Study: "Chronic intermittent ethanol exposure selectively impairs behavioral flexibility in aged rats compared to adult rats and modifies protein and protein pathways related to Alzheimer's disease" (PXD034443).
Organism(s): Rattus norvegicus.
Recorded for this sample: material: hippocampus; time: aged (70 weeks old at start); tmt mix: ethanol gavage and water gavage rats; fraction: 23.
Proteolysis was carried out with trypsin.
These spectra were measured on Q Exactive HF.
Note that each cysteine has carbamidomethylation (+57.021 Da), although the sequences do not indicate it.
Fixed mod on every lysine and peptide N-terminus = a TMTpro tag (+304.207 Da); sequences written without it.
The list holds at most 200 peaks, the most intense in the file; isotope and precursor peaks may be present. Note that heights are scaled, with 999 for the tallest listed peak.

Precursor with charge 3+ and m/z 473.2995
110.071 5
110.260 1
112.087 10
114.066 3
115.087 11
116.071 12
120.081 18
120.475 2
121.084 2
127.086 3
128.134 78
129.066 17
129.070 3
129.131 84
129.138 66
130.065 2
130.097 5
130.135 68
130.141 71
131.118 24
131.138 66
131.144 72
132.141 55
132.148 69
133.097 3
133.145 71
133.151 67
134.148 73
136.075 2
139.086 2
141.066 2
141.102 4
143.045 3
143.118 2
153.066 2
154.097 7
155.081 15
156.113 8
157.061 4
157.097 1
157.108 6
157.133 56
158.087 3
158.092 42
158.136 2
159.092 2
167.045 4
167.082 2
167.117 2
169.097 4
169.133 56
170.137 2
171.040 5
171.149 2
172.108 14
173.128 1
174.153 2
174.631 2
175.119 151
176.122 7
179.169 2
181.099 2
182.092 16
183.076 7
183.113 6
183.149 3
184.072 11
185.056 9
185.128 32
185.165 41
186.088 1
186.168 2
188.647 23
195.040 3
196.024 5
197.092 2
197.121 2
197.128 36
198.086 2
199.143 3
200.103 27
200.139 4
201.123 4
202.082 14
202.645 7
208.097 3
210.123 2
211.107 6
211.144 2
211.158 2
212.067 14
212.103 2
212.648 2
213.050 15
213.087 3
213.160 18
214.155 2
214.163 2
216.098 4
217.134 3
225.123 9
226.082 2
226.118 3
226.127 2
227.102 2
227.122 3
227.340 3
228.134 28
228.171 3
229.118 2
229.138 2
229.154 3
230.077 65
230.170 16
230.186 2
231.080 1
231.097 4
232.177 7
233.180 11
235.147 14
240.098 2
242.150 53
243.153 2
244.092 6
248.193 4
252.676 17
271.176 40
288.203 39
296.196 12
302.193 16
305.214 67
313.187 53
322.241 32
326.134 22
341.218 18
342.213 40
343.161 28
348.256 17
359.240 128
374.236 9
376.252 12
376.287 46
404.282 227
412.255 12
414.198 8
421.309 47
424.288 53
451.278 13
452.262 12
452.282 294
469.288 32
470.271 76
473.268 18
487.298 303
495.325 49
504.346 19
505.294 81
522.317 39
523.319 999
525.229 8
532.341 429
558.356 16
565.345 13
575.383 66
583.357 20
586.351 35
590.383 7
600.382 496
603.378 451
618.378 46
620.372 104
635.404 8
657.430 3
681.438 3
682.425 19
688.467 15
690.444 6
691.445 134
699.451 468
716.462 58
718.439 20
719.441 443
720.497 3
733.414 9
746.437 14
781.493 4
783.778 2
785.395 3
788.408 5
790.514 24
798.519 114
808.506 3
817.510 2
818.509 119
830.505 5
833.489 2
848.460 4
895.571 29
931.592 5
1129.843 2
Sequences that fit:
#1 FAPVVLQALR (confidence 99%)
Chemical formula: C61[13C]7H113N15[15N]2O15
Calculated mass: 1416.8778 Da
Matched intensity: 70%
Peak assignments:
| m/z | ion |
|---|---|
| 523.319 | b2 |
| 600.382 | y5 |
| 699.451 | y6 |
| 719.441 | b4 |
| 487.298 | y4 |
| 452.282 | b1 |
| 175.119 | y1 |
| 691.445 | a4 |
| 359.240 | y3 |
| 818.509 | b5 |
| 798.519 | y7 |
| 620.372 | b3 |
| 129.131 | reporter |
| 128.134 | reporter |
| 470.271 | y4-NH3 |
| 134.148 | reporter |
| 131.144 | reporter |
| 133.145 | reporter |
| 130.141 | reporter |
| 132.148 | reporter |
| 130.135 | reporter |
| 133.151 | reporter |
| 305.214 | intact tag |
| 129.138 | reporter |
| 131.138 | reporter |
| 157.133 | int AL-CO |
| 169.133 | int PV-CO |
| 132.141 | reporter |
| 424.288 | a1 |
| 313.187 | int LQA |
| 242.150 | int LQ |
| 495.325 | a2 |
| 158.092 | y1-NH3 |
| 185.165 | int VL-CO |
| 271.176 | y2-NH3 |
| 342.213 | y3-NH3 |
| 288.203 | y2 |
| 197.128 | int PV |
| 185.128 | int AL |
| 469.288 | y4-H2O |
| 895.571 | y8 |
| 200.103 | int QA |
| 790.514 | a5 |
| 583.357 | y5-NH3 |
| 682.425 | y6-NH3 |
| 341.218 | int VLQ |
| 213.160 | int VL |
| 120.081 | immonium F |
| 172.108 | int QA-CO |
| 296.196 | int PVV |
| 412.255 | int VLQA |
| 112.087 | immonium R-NH3 |
| 176.122 | y1 M+1 |
| 157.108 | y1-H2O |
| 931.592 | b6 |
| 169.097 | int AP |
| 141.102 | int AP-CO |
| 781.493 | y7-NH3 |
| 199.143 | int VV |
| 170.137 | int PV-CO M+1 |
| 186.168 | int VL-CO M+1 |
| 214.163 | int VL M+1 |
| 171.149 | int VV-CO |
| 121.084 | immonium F M+1 |
| 214.155 | int LQ-CO |
| 243.153 | int LQ M+1 |
| 158.136 | int AL-CO M+1 |